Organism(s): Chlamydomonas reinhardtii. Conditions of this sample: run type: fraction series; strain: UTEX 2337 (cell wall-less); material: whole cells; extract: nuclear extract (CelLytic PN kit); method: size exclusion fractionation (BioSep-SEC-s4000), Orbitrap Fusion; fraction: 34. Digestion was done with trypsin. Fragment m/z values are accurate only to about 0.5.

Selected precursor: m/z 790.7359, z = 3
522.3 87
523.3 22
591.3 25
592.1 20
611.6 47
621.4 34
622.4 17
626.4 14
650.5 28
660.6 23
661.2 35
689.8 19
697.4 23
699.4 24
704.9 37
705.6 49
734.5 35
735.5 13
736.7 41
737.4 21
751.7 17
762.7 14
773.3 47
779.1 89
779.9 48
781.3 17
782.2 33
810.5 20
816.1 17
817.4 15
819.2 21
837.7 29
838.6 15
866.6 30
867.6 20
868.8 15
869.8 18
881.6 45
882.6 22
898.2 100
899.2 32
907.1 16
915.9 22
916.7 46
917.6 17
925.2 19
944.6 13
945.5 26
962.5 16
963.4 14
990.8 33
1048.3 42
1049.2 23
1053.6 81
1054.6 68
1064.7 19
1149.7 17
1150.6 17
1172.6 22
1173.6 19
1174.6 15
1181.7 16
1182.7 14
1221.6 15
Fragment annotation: 522.3 y4; 621.4 y5; 734.5 y6; 881.6 y7; 1053.6 y9; 1181.7 y10; 591.3 y10++; 704.9 y12++; 762.7 y13++; 869.8 y15++; 898.2 y16++; 990.8 y18++; 1048.3 y19++; 962.5 b9; 925.2 b17++; 944.6 b9-H2O; 650.5 b12-H2O++; 819.2 y14++ or b15++; 523.3 y4 13C; 622.4 y5 13C; 735.5 y6 13C; 882.6 y7 13C; 1054.6 y9 13C; 1182.7 y10 13C
Candidates, best first: {"QFDGKGTLDNIKGDFLVPSYR": "very strong"}
PTMs: none
Molecular formula: C107H164N28O33
Calculated monoisotopic mass: 2369.2016 Da
Protein: Uncharacterized protein (CHLRE_09g396213v5, A8J0E4)
Residues: 178-198
Protein's organism: Chlamydomonas reinhardtii
Observed mass: 2369.186 Da